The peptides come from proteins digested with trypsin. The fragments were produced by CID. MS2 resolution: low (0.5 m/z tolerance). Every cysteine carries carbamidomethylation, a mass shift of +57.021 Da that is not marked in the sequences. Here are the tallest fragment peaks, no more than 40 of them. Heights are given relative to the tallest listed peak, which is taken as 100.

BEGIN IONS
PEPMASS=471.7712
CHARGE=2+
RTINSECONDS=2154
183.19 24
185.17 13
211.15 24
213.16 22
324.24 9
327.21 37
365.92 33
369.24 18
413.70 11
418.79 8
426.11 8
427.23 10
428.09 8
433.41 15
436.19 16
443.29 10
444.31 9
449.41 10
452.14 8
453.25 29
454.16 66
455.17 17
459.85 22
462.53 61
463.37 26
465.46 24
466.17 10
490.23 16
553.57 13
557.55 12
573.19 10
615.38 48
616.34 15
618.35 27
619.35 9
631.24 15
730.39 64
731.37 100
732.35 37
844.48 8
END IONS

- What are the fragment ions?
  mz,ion
631.24,y6
730.39,y7 +V
365.92,y7^2+
213.16,b2 +LV
369.24,b4 +VG
466.17,b5-17
185.17,a2
462.53,precursor-18^2+

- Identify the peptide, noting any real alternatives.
  LVVGNVDAR (confidence 0.95)

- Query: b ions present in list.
  b2 and b4.

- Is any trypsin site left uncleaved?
  No missed sites.